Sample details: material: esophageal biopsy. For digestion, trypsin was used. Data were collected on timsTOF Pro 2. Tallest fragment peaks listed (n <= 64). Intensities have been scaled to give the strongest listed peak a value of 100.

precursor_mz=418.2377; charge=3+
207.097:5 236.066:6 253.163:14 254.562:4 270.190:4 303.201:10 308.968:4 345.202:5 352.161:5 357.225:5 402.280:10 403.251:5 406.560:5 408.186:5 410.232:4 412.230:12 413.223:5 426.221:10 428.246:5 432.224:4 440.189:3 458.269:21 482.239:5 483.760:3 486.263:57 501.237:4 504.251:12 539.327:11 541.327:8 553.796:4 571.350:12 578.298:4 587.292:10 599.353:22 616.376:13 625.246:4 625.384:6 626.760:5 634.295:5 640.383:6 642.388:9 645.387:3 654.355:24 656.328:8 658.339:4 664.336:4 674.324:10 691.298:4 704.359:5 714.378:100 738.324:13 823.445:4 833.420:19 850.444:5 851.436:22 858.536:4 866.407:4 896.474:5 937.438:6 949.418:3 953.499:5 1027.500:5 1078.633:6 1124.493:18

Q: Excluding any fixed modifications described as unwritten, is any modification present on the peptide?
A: Yes, it carries formylation on K9.

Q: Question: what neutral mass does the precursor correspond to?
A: 1251.691 Da; that is (m/z − 1.00728) times 3.

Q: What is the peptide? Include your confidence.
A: {"LRSEIDHVK[+27.9949]K": "strong"}

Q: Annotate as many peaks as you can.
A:
- b2-NH3, 253.163
- b2, 270.190
- y2, 303.201
- internal DHV, 352.161
- b3, 357.225
- precursor-H2O³⁺, 412.230
- b7²⁺, 426.221
- a4, 458.269
- b4, 486.263
- y4, 539.327
- b9²⁺, 553.796
- a5, 571.350
- b5, 599.353
- y5, 654.355
- b6, 714.378
- b7-H2O, 833.420
- b7, 851.436
- y7, 896.474

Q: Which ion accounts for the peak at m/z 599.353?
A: m/z 599.353 is due to b5, that is, the first 5 residues (LRSEI), charge 1+.

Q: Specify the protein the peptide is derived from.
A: Keratin, type II cytoskeletal 6A (KRT6A, P02538), residues 391 to 400 (not unique: other genes encoding it, 2).

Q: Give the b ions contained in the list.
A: b2, b3, b4, b5, b6, b7 and b9.